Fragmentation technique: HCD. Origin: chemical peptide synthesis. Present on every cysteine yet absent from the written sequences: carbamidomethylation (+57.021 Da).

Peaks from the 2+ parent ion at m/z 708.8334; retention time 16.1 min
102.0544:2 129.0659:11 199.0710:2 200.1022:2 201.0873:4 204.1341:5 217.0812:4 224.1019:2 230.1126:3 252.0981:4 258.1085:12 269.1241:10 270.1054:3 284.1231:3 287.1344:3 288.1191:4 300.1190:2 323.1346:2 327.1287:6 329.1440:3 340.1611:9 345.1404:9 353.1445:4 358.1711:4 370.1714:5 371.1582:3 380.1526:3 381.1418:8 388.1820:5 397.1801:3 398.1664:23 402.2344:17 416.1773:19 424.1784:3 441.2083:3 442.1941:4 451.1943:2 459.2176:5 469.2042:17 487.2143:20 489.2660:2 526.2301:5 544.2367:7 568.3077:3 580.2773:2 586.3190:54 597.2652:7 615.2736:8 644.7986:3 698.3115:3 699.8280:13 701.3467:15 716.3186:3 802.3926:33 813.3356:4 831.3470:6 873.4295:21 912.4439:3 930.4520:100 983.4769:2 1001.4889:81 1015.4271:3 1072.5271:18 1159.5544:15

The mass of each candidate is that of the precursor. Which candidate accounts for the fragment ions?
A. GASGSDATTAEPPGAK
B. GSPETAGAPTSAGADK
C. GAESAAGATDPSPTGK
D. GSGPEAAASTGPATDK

C - GAESAAGATDPSPTGK. The b and y ions that match come to 2 for A, 1 for B, 23 for C and 0 for D.

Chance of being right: 99%
Identified fragments: 204.13 = y2 +GK, 402.23 = y4 +PT, 489.27 = y5 +S, 586.32 = y6 +P, 701.35 = y7 +D, 802.39 = y8 +T, 873.43 = y9 +A, 930.45 = y10 +G, 1001.49 = y11 +A, 1072.53 = y12 +A, 1159.55 = y13 +S, 580.28 = y13++, 644.80 = y14++ +E, 129.07 = b2 +GA, 258.11 = b3 +E, 345.14 = b4 +S, 416.18 = b5 +A, 487.21 = b6 +A, 544.24 = b7 +G, 615.27 = b8 +A, 716.32 = b9 +T, 831.35 = b10 +D, 1015.43 = b12 +PS, 568.31 = y6-H2O, 912.44 = y10-H2O, 983.48 = y11-H2O, 327.13 = b4-H2O, 398.17 = b5-H2O, 469.20 = b6-H2O, 526.23 = b7-H2O, 597.27 = b8-H2O, 698.31 = b9-H2O, 813.34 = b10-H2O, 230.11 = a3, 388.18 = a5, 459.22 = a6, 699.83 = precursor-H2O++, 199.07 = ES-H2O internal, 200.10 = AAG internal, 201.09 = AE internal, 217.08 = ES internal, 287.13 = SAAG internal, 288.12 = AES internal, 300.12 = DPS internal, 102.05 = imm. E